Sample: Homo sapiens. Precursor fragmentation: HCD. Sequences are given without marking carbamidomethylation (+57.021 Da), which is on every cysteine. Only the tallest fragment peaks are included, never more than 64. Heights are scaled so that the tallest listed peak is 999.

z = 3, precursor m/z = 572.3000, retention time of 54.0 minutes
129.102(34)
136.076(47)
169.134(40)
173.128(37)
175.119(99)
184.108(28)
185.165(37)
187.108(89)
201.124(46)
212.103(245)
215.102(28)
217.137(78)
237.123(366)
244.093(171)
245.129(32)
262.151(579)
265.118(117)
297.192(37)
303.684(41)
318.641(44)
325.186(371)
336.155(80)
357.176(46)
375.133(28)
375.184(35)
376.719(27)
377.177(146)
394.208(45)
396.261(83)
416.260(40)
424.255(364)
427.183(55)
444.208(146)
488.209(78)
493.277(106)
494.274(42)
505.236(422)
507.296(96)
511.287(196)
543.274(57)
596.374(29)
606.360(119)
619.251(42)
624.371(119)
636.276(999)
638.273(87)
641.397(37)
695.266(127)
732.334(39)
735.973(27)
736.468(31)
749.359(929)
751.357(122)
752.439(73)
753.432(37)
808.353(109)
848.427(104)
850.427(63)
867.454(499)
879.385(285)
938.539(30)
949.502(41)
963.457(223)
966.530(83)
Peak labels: 175.119 (y1), 262.151 (y2), 377.177 (y3), 505.236 (y4), 636.276 (y5), 318.641 (y5(2+)), 749.359 (y6), 375.184 (y6(2+)), 848.427 (y7), 963.457 (y8), 212.103 (b2), 325.186 (b3), 424.255 (b4), 511.287 (b5), 624.371 (b6), 867.454 (b8), 966.530 (b9), 488.209 (y4-17), 619.251 (y5-17), 732.334 (y6-17), 493.277 (b5-18), 606.360 (b6-18), 850.427 (b8-17), 949.502 (b9-17), 184.108 (a2), 297.192 (a3), 396.261 (a4), 596.374 (a6), 173.128 (SL-28 internal), 187.108 (VS internal), 201.124 (SL internal), 215.102 (DV internal), 244.093 (QD internal), 357.176 (LQD internal), 375.133 (MQD internal), 444.208 (SLQD internal)
Leading candidate: PNIVSLQDVLMQDSR - 99%
Molecular formula: C72H123N21O25S
Calculated monoisotopic mass: 1713.8720 Da
Intensity explained: 75%
Backbone bonds with an ion: 13 of 14
Organism: Homo sapiens
Residues the ladder does not order: P1-N2